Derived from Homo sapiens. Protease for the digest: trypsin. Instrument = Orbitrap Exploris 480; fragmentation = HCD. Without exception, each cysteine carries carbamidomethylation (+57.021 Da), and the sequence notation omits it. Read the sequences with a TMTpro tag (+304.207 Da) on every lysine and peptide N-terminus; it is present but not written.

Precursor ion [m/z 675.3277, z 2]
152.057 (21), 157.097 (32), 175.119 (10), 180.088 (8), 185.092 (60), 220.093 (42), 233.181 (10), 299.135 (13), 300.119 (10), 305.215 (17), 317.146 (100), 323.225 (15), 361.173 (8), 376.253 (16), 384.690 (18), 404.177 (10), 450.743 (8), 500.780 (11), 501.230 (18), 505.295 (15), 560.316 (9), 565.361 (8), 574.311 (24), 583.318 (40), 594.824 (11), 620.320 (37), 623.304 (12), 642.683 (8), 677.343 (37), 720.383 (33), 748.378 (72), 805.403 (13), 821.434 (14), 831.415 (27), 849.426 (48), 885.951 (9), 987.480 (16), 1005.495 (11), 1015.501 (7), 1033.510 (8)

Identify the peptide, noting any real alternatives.
AEDGATPSPSN
Estimated confidence: almost certain

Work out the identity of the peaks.
220.093	y2
317.146	y3
404.177	y4
501.230	y5
376.253	b1
505.295	b2
620.320	b3
677.343	b4
748.378	b5
849.426	b6
1033.510	b8
299.135	y3-H2O
300.119	y3-NH3
831.415	b6-H2O
1015.501	b8-H2O
720.383	a5
821.434	a6
157.097	int(PS-CO)
185.092	int(PS)
305.215	tag ion

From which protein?
Myristoylated alanine-rich C-kinase substrate (MARCKS, P29966), residues 138 to 148.

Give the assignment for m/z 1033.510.
m/z 1033.510 corresponds to b8, i.e. the first 8 residues (AEDGATPS), charge 1+.

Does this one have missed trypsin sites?
Missed cleavages: none.